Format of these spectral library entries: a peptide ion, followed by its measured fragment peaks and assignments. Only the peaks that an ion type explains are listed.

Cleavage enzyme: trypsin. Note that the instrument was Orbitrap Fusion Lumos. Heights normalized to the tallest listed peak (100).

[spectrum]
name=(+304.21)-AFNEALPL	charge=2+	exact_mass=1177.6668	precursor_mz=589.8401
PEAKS
229.1544	100 = y2+
837.4380	84 = b5+
766.4059	71 = b4+
376.2506	30 = b1+
523.3210	29 = b2+
637.3631	22 = b3+
809.4476	15 = a5+
Posterior probability: 0.99

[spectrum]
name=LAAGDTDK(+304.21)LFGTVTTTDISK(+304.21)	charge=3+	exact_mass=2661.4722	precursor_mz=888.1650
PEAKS
538.3516	100 = y2+
451.3196	50 = y1+
651.4370	40 = y3+
766.4634	35 = y4+
968.5534	32 = y6+
1069.5967	30 = y7+
867.5104	29 = y5+
538.7982	17 = b8++
1076.5901	16 = b8+
305.2148	16 = whole tag
185.1282	15 = b2+
649.3815	14 = internal TDK(+304.21)
548.3343	13 = internal DK(+304.21)
1189.6736	11 = b9+
529.7895	9 = b8-H2O++
1168.6675	8 = y8+
738.9001	7 = b12-H2O++
764.4058	7 = internal DTDK(+304.21)
201.1222	7 = internal TV
595.3428	7 = b9++
661.4191	6 = internal DK(+304.21)L
403.2201	6 = internal TVTT
586.3312	6 = b9-H2O++
Posterior probability: 0.99

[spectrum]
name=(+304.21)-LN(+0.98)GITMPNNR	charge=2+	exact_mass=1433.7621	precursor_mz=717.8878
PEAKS
902.4495	100 = y8+
1017.4745	33 = y9+
533.3257	29 = b2+
483.2296	22 = y4-NH3+
418.2983	17 = b1+
305.2142	17 = whole tag
500.2556	12 = y4+
935.5170	11 = b6+
804.4769	10 = b5+
390.3036	9 = a1+
1000.4466	8 = y9-NH3+
708.8824	8 = precursor-H2O++
709.3744	6 = precursor-NH3++
703.4283	6 = b4+
999.4669	6 = y9-H2O+
885.4254	5 = y8-NH3+
631.2993	5 = y5+
786.4683	5 = b5-H2O+
732.3467	4 = y6+
386.1783	3 = y3-NH3+
917.5031	3 = b6-H2O+
614.2698	3 = y5-NH3+
Posterior probability: 0.99

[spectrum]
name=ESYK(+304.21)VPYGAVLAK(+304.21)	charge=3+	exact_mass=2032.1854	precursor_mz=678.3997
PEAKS
451.3189	100 = y1+
522.3565	37 = y2+
635.4399	31 = y3+
812.4448	21 = b4+
305.2138	20 = whole tag
389.1809	17 = internal PYGA
136.0753	17 = imm(Y)
911.5161	14 = b5+
1122.6796	14 = y8+
318.1438	12 = internal PYG
734.5081	12 = y4+
862.5664	10 = y6+
233.1279	10 = internal PY-CO
794.4365	9 = b4-H2O+
893.5049	8 = b5-H2O+
488.2487	7 = internal PYGAV
683.4026	7 = internal SYK(+304.21)
883.5180	6 = a5+
261.1224	6 = internal PY
362.1348	5 = b3-H2O+
695.4427	5 = internal YK(+304.21)V
596.3724	5 = internal YK(+304.21)
397.7223	4 = b4-H2O++
406.7267	4 = b4++
784.4539	4 = a4+
805.5471	4 = y5+
532.3787	3 = internal K(+304.21)V
782.4732	3 = internal SYK(+304.21)V
1025.6324	3 = y7+
217.0808	3 = b2+
504.3816	2 = internal K(+304.21)V-CO
292.1287	2 = internal YGA
Posterior probability: 0.99